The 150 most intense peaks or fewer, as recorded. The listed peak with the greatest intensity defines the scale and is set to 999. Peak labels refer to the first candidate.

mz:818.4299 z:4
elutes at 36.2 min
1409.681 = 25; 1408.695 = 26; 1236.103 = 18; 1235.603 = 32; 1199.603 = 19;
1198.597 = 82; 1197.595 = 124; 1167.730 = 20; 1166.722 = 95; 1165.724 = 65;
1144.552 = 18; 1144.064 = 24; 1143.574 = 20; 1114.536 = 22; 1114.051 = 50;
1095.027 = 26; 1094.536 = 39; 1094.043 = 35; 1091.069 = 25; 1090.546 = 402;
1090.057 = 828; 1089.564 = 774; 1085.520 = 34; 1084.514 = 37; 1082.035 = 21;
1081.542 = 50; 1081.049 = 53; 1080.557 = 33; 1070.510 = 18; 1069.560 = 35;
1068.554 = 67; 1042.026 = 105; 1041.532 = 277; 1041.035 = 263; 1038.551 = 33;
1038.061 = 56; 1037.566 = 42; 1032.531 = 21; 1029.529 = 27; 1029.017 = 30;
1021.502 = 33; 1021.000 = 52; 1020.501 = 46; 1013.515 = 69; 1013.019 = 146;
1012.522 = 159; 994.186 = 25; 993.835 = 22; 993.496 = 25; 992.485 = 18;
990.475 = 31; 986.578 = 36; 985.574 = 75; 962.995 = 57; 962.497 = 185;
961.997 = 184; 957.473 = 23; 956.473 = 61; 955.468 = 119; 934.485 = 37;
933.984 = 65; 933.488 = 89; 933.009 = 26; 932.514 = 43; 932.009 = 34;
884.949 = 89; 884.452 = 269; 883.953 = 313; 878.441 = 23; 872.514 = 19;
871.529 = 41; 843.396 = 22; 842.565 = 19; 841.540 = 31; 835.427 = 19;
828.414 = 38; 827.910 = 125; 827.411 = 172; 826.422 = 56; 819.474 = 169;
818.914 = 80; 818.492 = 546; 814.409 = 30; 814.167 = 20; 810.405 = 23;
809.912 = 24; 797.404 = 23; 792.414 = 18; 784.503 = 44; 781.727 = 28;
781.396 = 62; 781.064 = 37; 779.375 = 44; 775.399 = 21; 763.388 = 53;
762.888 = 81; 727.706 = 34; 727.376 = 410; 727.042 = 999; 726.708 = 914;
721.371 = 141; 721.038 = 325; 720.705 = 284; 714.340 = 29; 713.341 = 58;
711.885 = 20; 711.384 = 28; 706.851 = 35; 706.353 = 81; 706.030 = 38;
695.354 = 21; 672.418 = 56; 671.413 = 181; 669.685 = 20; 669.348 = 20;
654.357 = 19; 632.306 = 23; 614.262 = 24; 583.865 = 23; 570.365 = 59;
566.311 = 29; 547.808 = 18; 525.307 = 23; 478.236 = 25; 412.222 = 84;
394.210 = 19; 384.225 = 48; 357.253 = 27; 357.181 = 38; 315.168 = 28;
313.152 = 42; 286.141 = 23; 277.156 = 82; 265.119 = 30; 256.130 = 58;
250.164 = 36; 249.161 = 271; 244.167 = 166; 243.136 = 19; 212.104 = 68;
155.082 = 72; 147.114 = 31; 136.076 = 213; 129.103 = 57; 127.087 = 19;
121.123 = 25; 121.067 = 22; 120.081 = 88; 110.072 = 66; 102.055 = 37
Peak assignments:
immonium E	102.055
immonium H	110.072
immonium F	120.081
y1-H2O	129.103
immonium Y	136.076
y1	147.114
y2	244.167
internal NSI	315.168
y3	357.253
b9(2+)	478.236
y6	570.365
internal PGKGYE	632.306
y7	671.413
y7 isotope	672.418
b7	713.341
b7 isotope	714.340
y8	784.503
precursor-NH3(4+)	814.167
b8	826.422
y9	871.529
y18(2+)	932.009
y18(2+) isotope	932.514
y18(2+) 2nd isotope	933.009
b9	955.468
b9 isotope	956.473
b9 2nd isotope	957.473
y10	985.574
y10 isotope	986.578
b19(2+)	1020.501
b19(2+) isotope	1021.000
b19(2+) 2nd isotope	1021.502
y20(2+)	1037.566
y20(2+) isotope	1038.061
b10	1068.554
b10 isotope	1069.560
b20(2+)	1094.043
b20(2+) isotope	1094.536
b21(2+)	1143.574
b11	1197.595
b11 isotope	1198.597
b11 2nd isotope	1199.603
b23-NH3(2+)	1235.603
b23-NH3(2+) isotope	1236.103
b13	1408.695
Possible identities:
1) GQYGHAVIEIEPNPGKGYEFVNSITGGVIPK, 0.99
Error: +5.6 ppm
Explained intensity: 18%
Backbone bonds with an ion: 16 of 30
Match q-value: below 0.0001
Species: Nitratidesulfovibrio vulgaris
Precursor neutral mass: 3269.690 Da
Order not fixed by the main ion series: G1-V7, P12-N13, P14-E19, G26-V28

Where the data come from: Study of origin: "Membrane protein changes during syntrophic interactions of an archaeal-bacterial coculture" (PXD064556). The study's record names Nitratidesulfovibrio vulgaris str. Hildenborough and Methanococcus maripaludis S2. Sample details: material: whole cells; medium: CCMA medium, anaerobic, 37 °C; time: stationary phase. Enzymatic digestion was performed using trypsin. MS2 spectra: HCD, acquired on Orbitrap Exploris 480.